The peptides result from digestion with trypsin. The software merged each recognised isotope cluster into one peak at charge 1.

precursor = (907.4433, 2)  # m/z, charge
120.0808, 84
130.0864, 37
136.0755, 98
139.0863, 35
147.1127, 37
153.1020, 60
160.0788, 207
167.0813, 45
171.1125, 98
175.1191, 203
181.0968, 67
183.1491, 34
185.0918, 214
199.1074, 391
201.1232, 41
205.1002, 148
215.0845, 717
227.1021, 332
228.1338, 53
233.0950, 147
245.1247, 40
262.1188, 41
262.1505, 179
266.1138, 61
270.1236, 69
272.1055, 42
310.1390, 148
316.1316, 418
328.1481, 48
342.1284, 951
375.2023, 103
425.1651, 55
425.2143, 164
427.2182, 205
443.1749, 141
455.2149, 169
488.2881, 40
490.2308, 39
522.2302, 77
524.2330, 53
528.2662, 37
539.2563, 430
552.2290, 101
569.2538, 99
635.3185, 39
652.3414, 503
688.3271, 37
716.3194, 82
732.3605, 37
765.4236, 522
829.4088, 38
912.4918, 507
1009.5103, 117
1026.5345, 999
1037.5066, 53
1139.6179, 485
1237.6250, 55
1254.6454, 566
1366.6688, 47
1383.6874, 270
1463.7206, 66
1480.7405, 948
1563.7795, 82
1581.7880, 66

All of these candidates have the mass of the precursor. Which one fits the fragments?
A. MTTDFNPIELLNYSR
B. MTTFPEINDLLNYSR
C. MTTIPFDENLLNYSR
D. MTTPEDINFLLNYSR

Option D, MTTPEDINFLLNYSR.

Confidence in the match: 99%
Interpreted peaks: 120.08 = Imm-F; 136.08 = Imm-Y; 171.11 = TP-CO internal; 175.12 = y1; 181.10 = TP-H2O internal; 199.11 = TP internal; 205.10 = a2; 215.08 = b2-H2O; 227.10 = PE internal; 228.13 = IN internal; 233.10 = b2; 245.12 = y2-NH3; 262.12 = NF internal; 262.15 = y2; 310.14 = TPE-H2O internal; 316.13 = b3-H2O; 328.15 = TPE internal; 342.13 = PED internal; 375.20 = INF internal; 425.21 = y3; 443.17 = TPED internal; 455.21 = PEDI internal; 488.29 = INFL internal; 490.23 = DINF internal; 522.23 = y4-NH3; 539.26 = y4; 569.25 = PEDIN internal; 635.32 = y5-NH3; 652.34 = y5; 716.32 = PEDINF internal; 732.36 = y12-NH3(2+); 765.42 = y6; 912.49 = y7; 1009.51 = y8-NH3; 1026.53 = y8; 1139.62 = y9; 1237.63 = y10-NH3; 1254.65 = y10; 1366.67 = y11-NH3; 1383.69 = y11; 1463.72 = y12-NH3; 1480.74 = y12; 1563.78 = y13-H2O; 1581.79 = y13